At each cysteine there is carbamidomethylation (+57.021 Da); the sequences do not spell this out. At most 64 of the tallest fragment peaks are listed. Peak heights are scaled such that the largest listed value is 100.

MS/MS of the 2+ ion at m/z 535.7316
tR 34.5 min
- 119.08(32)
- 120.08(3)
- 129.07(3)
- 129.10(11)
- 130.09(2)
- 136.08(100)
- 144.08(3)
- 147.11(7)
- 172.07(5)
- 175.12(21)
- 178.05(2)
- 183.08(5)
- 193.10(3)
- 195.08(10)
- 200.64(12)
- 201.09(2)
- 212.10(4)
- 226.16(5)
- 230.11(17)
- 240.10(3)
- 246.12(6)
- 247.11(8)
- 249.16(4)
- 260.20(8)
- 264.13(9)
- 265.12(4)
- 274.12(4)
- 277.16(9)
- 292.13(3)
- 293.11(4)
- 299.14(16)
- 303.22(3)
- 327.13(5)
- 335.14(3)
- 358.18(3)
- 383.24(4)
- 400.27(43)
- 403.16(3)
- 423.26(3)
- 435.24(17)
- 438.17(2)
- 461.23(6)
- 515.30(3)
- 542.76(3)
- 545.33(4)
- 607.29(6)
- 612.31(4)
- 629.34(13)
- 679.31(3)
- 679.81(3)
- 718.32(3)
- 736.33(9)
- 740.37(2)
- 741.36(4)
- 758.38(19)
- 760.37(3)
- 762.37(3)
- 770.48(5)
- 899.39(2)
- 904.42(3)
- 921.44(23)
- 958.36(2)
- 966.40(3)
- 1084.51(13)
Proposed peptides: {"NGYEGDPYR": "99%"}
Formula: C46H63N13O17 | Monoisotopic mass: 1069.4465 Da | Error: +2.0 ppm | Intensity explained: 31% | Bonds covered: 5 of 8 | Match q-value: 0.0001 | Precursor neutral mass: 1069.449 Da | Order taken from the database: N1-G2, G5-D6, P7-Y8
Peak annotations:
- 136.08: Imm-Y
- 175.12: y1
- 435.24: y3
- 736.33: y6
- 607.29: y5
- 172.07: b2
- 335.14: b3
- 144.08: a2
- 718.32: y6-H2O
- 899.39: y7
Probably mixed in: TQQYYYENDPKR, 3+, precursor 535.58. Ions: b2 230.11, y2 303.22, y3 400.27, y4 515.30, y5 629.34, y6 758.38, y7 921.44, y8 1084.51

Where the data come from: Taxon: Bombyx mori. Recorded for this sample: material: whole animal; time: pupa, day 3 post-pupation; stage: pupa. The sample was digested using trypsin. Spectra were acquired by HCD fragmentation; the instrument was Orbitrap Exploris 480.